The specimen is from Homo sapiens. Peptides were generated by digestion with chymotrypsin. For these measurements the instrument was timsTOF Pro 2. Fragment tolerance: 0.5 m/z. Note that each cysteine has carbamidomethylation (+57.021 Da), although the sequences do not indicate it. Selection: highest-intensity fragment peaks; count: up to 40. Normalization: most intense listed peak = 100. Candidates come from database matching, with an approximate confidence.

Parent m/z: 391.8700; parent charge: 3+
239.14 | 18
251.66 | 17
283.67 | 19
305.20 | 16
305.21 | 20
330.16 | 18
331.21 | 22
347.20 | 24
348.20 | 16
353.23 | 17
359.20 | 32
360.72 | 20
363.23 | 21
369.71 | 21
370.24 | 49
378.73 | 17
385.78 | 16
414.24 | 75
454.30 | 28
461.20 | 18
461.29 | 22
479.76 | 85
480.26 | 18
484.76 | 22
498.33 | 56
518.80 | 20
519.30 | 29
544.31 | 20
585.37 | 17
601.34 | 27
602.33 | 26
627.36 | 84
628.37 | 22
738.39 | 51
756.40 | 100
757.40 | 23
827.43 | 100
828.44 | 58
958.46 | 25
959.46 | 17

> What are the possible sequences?
SKMAEEKLTH, probability 99%

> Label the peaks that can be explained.
239.14	y2-H2O
305.21	y5-H2O++
347.20	b3
369.71	y6-H2O++
370.24	y3
378.73	y6++
414.24	y7++
479.76	y8++
498.33	y4
627.36	y5
628.37	y5 isotope
756.40	y6
757.40	y6 isotope
827.43	y7
828.44	y7 isotope
958.46	y8
959.46	y8 isotope

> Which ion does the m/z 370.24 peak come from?
m/z 370.24 = y3; the last 3 residues (LTH), charge 1+.

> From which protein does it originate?
Stathmin (STMN1, P16949), residues 94 to 103.

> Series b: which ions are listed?
b3.